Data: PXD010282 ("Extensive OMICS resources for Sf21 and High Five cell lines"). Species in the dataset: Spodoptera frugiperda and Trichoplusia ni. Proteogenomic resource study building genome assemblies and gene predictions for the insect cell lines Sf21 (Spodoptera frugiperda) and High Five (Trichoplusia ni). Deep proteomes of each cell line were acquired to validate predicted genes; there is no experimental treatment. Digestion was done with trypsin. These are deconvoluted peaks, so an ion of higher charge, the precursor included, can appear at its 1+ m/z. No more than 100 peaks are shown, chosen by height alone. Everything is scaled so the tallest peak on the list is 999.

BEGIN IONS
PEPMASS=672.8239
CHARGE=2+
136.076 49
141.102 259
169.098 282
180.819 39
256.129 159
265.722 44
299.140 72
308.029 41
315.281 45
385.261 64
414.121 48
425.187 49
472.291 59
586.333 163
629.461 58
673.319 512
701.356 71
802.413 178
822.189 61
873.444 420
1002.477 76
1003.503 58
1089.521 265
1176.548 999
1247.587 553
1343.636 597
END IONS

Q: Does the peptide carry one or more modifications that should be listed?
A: The answer is no.

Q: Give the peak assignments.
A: 385.261 = y3+; 472.291 = y4+; 586.333 = y5+; 701.356 = y6+; 802.413 = y7+; 873.444 = y8+; 1002.477 = y9+; 1089.521 = y10+; 1176.548 = y11+; 1247.587 = y12+; 169.098 = b2+; 256.129 = b3+; 141.102 = a2+

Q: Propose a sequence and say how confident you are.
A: PASSEATDNSPIR
Confidence: very high